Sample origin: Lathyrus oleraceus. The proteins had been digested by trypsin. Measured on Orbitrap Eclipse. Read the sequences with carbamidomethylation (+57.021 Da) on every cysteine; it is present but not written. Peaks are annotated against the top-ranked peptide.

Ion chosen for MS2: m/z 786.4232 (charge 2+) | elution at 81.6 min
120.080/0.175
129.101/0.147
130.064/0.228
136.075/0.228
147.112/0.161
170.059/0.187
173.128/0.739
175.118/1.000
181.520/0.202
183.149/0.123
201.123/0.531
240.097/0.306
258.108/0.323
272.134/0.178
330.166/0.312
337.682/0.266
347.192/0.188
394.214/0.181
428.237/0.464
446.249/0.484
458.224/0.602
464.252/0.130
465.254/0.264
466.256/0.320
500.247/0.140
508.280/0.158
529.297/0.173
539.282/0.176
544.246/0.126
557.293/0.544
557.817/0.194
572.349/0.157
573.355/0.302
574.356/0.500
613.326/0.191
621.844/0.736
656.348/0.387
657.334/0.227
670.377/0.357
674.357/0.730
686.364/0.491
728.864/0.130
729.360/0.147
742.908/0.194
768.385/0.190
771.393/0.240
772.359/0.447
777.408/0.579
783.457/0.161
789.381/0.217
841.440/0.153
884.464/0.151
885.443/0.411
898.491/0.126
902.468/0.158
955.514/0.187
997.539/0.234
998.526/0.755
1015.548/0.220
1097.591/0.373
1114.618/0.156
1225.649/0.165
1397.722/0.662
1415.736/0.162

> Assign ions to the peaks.
173.128 a2, 175.118 y1, 201.123 b2, 240.097 int. EQ-H2O, 258.108 int. EQ, 272.134 y2-H2O, 330.166 b3, 428.237 y3-H2O, 446.249 y3, 458.224 b4, 500.247 int. DIDR, 508.280 y8++, 529.297 a5, 539.282 b5-H2O, 544.246 y4-NH3, 557.293 b5, 557.817 y9++, 613.326 y10-NH3++, 621.844 y10++, 656.348 y5-H2O, 657.334 y5-NH3, 670.377 b6, 674.357 y5, 686.364 y11++, 742.908 y12++, 772.359 y6-NH3, 777.408 prec-H2O++, 783.457 b7, 789.381 y6, 884.464 y7-H2O, 885.443 y7-NH3, 898.491 b8, 902.468 y7, 997.539 y8-H2O, 998.526 y8-NH3, 1015.548 y8, 1097.591 y9-NH3, 1114.618 y9, 1225.649 y10-NH3, 1397.722 b12

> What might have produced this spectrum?
SLEQVLIDIDRDR - 99%

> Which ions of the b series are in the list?
b2, b3, b4, b5, b6, b7, b8 and b12.

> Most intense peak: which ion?
What appears at m/z 175.118 is y1, namely the last residue (R), charge 1+.